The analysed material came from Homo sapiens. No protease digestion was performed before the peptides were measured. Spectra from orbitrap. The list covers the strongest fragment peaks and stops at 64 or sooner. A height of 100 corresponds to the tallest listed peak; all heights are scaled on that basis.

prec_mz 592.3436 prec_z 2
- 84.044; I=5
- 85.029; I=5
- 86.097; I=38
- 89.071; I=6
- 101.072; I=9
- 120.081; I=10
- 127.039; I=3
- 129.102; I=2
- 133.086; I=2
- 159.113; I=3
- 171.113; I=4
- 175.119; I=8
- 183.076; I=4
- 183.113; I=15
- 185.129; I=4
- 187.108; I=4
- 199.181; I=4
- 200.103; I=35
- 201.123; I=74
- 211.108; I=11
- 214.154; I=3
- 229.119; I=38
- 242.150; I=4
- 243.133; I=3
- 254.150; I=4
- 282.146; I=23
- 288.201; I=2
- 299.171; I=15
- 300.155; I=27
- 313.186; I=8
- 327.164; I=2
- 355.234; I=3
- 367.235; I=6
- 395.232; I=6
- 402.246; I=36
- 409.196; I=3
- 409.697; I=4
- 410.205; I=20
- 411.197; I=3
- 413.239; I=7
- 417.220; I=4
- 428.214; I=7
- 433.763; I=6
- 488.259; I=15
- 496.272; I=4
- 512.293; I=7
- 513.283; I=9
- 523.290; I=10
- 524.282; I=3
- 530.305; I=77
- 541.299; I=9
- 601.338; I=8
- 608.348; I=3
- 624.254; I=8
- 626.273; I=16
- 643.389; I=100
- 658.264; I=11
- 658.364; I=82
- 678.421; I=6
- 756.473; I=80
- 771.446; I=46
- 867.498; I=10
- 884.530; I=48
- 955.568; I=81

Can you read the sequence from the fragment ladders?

The precursor m/z of 592.3436 at charge 2+ translates to a neutral mass of 1182.673 Da.

From a start of water plus a proton (19.018), the y ions read from the C-terminal end:
y2 288.201: +269.183 = maybe L/I + R; order not shown
y? 402.246: +114.045 = a mass that would fit N, or G + G
y? 530.305: +128.059 = Q
y? 643.389: +113.084 = L/I
y? 756.473: +113.084 = L/I
y? 884.530: +128.057 = Q
y? 955.568: +71.038 = A
Last y ion to whole peptide (MH+): 228.11 = maybe D + L/I, or E + V, or M + P; order not shown

Here is the b series, read from the N-terminus and starting from a proton (1.007):
b2 229.119: +228.112 = maybe D + L/I, or E + V, or M + P; order not shown
b3 300.155: +71.036 = A
b4 428.214: +128.059 = Q
b5 541.299: +113.085 = L/I

Together the steps give [gap 228.112]AQLLQ[gap 114.045][gap 269.183], with each open stretch written as its mass. Leu and Ile weigh the same, so both are written L.

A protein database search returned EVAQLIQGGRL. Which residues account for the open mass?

The gap of 228.112 is EV, calculated 228.111.
The gap of 114.045 is GG, calculated 114.043.
The gap of 269.183 is RL, calculated 269.185.
Whole peptide: calculated 1182.672 Da, measured 1182.673.

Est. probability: 99%
Fragment matches:
84.04: immonium E-H2O
86.10: immonium L/I
101.07: immonium Q
171.11: internal-VA
200.10: internal-AQ
201.12: a2
211.11: b2-H2O
214.15: internal-QL-CO
229.12: b2
242.15: internal-QL
282.15: b3-H2O
288.20: y2
299.17: internal-VAQ
300.16: b3
313.19: internal-AQL
355.23: internal-QLI
402.25: y4
410.21: b4-H2O
428.21: b4
513.28: y5-NH3
523.29: b5-H2O
530.31: y5
541.30: b5
643.39: y6
756.47: y7
867.50: y8-NH3
884.53: y8
955.57: y9